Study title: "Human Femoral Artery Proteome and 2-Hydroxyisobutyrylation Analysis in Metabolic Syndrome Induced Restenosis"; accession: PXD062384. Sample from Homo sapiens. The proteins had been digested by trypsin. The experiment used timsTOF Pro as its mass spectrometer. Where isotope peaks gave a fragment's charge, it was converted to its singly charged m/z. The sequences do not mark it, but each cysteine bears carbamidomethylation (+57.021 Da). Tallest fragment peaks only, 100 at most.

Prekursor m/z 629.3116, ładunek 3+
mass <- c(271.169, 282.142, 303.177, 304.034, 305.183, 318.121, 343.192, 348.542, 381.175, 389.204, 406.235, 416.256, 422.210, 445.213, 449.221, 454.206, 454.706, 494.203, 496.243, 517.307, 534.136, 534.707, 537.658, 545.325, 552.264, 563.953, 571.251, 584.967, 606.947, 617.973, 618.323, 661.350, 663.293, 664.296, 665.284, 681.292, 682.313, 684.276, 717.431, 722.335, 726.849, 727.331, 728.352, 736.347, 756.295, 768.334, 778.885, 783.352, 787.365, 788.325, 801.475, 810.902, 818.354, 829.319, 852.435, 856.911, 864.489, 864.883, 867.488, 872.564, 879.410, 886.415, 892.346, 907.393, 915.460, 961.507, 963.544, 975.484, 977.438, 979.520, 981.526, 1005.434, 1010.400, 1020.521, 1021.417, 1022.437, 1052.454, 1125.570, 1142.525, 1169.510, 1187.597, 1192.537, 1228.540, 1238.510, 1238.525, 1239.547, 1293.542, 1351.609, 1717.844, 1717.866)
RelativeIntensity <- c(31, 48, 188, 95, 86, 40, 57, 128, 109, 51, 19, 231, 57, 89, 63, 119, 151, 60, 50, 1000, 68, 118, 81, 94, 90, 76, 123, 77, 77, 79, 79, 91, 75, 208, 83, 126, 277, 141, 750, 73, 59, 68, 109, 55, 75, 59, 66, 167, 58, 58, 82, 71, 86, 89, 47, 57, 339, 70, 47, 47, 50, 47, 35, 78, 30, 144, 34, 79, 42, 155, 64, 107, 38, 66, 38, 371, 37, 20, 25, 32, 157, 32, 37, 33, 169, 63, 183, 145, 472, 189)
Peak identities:
y3+ +GAR 303.177
y4+ +L 416.256
y5+ +T 517.307
y7+ +SL 717.431
y8+ +F 864.489
y9+ +D 979.520
b9+ 907.393
b9++ 454.206
b10+ +D 1022.437
b11+ +F 1169.510
y9-H2O+ 961.507
y11-H2O+ 1187.597
b7-H2O+ 663.293
b12-H2O+ 1238.525
b13-H2O+ 1351.609
a9+ 879.410
Candidate: WAAHGASPEDFSLTLGAR
Confidence: 0.90
Chemical formula: C84H124N24O26
Calculated monoisotopic mass: 1884.9119 Da
Precursor error: +0.6 ppm
Explained intensity: 39%
Backbone bonds with an ion: 6 of 17
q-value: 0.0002
Protein match: Pleckstrin homology-like domain family B member 1 (PHLDB1, Q86UU1)
Location: 495-512
Observed mass: 1884.913 Da